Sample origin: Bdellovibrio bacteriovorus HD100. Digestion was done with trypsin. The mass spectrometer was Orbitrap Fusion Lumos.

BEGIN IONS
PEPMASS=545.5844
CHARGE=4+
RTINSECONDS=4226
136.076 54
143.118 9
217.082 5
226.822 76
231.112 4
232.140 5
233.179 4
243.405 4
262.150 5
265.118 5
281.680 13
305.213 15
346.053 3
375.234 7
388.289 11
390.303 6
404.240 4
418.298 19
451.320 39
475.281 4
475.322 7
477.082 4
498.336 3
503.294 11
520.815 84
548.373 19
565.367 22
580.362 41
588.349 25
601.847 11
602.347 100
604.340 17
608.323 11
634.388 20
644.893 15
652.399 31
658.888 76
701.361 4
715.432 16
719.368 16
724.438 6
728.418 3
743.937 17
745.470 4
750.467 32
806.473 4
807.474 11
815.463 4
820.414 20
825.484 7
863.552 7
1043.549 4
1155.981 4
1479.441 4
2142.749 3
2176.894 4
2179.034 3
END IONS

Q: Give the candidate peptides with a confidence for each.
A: [TMTpro]-STDK[TMTpro]YLIGLEK[TMTpro] (prob. 0.99)

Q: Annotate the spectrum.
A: 602.347 is b5++, 520.815 is b4++, 658.888 is b6++, 136.076 is immonium Y, 580.362 is y2+, 451.320 is y1+, 750.467 is y4+, 743.937 is b8++, 715.432 is b7++, 305.213 is cleaved tag, 281.680 is y2-H2O++, 608.323 is b3+, 863.552 is y5+, 217.082 is int. TD, 475.281 is b2-H2O+